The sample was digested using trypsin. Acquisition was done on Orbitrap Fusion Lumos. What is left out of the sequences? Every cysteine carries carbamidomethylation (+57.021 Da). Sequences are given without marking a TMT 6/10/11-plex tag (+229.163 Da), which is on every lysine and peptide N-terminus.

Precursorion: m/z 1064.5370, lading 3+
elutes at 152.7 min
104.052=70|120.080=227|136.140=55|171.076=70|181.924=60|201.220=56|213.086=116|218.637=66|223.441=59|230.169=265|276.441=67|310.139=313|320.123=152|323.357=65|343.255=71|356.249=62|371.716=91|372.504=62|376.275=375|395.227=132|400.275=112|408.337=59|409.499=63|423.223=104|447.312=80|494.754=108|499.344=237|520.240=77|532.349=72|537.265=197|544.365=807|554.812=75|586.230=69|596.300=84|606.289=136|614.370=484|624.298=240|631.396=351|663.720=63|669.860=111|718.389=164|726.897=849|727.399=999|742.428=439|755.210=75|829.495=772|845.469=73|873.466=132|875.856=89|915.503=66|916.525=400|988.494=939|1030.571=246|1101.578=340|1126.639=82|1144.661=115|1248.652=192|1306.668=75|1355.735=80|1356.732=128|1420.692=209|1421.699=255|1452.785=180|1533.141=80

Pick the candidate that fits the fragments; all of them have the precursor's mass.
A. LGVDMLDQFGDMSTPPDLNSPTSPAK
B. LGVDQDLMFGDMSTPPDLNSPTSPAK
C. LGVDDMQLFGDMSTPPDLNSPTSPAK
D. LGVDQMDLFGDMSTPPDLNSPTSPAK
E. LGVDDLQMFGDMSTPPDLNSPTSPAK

Choose D, LGVDQMDLFGDMSTPPDLNSPTSPAK. Matched b and y ions: 17 for A, 18 for B, 18 for C, 20 for D and 17 for E.

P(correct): 99%
What each peak is: 376.275 (y1); 447.312 (y2); 544.365 (y3); 631.396 (y4); 829.495 (y6); 916.525 (y7); 1030.571 (y8); 1355.735 (y11); 1452.785 (y12); 726.897 (y12^2); 343.255 (b1); 400.275 (b2); 499.344 (b3); 614.370 (b4); 742.428 (b5); 873.466 (b6); 988.494 (b7); 1101.578 (b8); 1248.652 (b9); 1420.692 (b11); 669.860 (y11-17^2); 718.389 (y12-17^2); 845.469 (a6); 213.086 (int(PD)); 310.139 (int(PPD)); 320.123 (int(FGD)); 423.223 (int(PPDL)); 537.265 (int(PPDLN)); 624.298 (int(PPDLNS)); 104.052 (Imm-M); 120.080 (Imm-F); 230.169 (whole tag); 727.399 (y12^2 M+1); 1356.732 (y11 M+1); 1421.699 (b11 M+1)